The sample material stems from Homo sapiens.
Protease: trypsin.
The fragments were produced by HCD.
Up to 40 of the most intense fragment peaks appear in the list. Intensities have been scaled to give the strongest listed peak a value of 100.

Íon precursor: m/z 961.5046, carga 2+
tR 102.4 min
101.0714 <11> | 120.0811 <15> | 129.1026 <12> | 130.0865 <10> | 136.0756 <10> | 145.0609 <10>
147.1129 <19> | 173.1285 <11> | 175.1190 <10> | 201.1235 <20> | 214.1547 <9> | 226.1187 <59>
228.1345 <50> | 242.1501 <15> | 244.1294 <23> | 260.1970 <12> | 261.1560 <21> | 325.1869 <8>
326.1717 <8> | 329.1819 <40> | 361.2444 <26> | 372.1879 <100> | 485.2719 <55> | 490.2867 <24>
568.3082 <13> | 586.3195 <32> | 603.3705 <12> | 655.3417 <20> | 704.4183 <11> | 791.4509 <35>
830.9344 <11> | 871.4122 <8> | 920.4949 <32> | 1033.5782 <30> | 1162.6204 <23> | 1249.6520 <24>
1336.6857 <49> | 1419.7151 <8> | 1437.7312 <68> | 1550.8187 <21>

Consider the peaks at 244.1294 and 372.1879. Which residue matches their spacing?
The residue matching the gap of 128.0585 is glutamine (Q), residue mass 128.0586.

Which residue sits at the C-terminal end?
It is lysine (K).

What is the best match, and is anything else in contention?
(carb)-TVQLTSSELESTLETLK - almost certain

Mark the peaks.
- 372.19: b3
- 1437.73: y13
- 226.12: b2-H2O
- 485.27: b4
- 228.13: int. VQ
- 1336.69: y12
- 791.45: y7
- 586.32: b5
- 920.49: y8
- 1033.58: y9
- 361.24: y3
- 1249.65: y11
- 490.29: y4
- 244.13: b2
- 1162.62: y10
- 1550.82: y14
- 655.34: b6-H2O
- 147.11: y1
- 242.15: int. QL
- 568.31: b5-H2O
- 260.20: y2
- 603.37: y5
- 129.10: y1-H2O
- 704.42: y6
- 101.07: imm. Q
- 830.93: y15-H2O(2+)
- 130.09: y1-NH3
- 145.06: b1
- 214.15: int. QL-CO
- 871.41: b8-H2O
- 1419.72: y13-H2O

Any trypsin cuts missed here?
The peptide contains none.

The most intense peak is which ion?
mz=372.1879; ion=b3; description=the first 3 residues (TVQ), charge 1+